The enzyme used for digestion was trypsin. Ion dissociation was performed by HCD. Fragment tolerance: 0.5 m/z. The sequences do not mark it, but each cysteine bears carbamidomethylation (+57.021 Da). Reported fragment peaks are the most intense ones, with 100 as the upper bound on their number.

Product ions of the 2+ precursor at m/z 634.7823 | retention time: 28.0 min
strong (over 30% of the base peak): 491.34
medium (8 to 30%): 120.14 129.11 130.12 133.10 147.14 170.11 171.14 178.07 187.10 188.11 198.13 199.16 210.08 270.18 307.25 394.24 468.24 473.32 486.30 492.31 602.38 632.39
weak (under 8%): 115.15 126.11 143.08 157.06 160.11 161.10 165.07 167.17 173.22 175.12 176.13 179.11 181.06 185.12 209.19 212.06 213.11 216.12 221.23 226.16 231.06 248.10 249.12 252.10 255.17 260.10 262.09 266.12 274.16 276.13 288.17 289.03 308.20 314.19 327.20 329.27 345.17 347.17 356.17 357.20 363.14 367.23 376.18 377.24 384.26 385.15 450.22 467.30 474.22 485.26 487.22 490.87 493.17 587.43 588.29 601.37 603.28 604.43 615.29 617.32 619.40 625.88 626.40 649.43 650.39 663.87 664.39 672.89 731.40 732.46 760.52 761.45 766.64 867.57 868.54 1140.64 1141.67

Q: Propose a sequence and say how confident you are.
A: QSGETFQPSCK
Confidence: high, 99%

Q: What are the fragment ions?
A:
147.14 y1+ +K
307.25 y2+ +C
394.24 y3+ +S
491.34 y4+ +P
619.40 y5+ +Q
867.57 y7+ +TF
1140.64 y10+ +SGE
216.12 b2+ +QS
129.11 y1-H2O+
376.18 y3-H2O+
473.32 y4-H2O+
601.37 y5-H2O+
602.38 y5-NH3+
198.13 b2-H2O+
255.17 b3-H2O+
384.26 b4-H2O+
485.26 b5-H2O+
486.30 b5-NH3+
632.39 b6-H2O+
120.14 immonium F
487.22 b5-NH3+ M+1
492.31 y4+ M+1
603.28 y5-NH3+ M+1
868.54 y7+ M+1